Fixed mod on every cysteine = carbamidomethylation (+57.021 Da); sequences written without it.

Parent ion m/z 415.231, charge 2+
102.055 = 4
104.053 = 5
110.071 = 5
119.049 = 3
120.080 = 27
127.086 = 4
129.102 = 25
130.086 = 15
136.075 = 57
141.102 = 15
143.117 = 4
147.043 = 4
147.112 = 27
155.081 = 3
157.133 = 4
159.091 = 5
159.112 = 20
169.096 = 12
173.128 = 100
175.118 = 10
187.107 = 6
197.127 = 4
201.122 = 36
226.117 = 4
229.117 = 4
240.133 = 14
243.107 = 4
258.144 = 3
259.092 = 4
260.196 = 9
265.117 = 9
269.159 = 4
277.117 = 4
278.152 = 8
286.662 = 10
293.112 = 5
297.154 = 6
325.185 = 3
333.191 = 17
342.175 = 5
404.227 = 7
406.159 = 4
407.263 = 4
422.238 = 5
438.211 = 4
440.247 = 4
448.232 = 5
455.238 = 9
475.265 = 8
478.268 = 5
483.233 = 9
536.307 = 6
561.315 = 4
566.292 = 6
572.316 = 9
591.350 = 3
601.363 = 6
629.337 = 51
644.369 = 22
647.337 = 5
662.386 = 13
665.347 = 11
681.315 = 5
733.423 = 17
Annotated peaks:
* 147.112 = y1
* 333.191 = y2
* 404.227 = y3
* 475.265 = y4
* 572.316 = y5
* 286.662 = y5++
* 629.337 = y6
* 201.122 = b2
* 258.144 = b3
* 129.102 = y1-H2O
* 130.086 = y1-NH3
* 278.152 = y5-NH3++
* 240.133 = b3-H2O
* 173.128 = a2
* 127.086 = GP-CO internal
* 141.102 = PA-CO internal
* 155.081 = GP internal
* 169.096 = PA internal
* 226.117 = GPA internal
* 297.154 = GPAA internal
* 159.091 = imm. W
Best hit: SLGPAAWK
Match confidence: firm
PTMs: none
Formula: C39H60N10O10
Monoisotopic mass: 828.4494 Da
Intensity explained: 52%
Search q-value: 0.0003
From protein: Fumarylacetoacetase (LOC116295459, A0A6P8HUT2)
Precursor neutral mass: 828.447 Da
Residues the ladder does not order: S1-L2

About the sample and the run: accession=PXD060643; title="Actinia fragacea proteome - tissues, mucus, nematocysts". Source organism: Actinia fragacea. Sample conditions: extract: SDT buffer protein extract, trypsin digest. The digesting enzyme was trypsin. The instrument in this experiment was Q Exactive HF; ions were fragmented by HCD.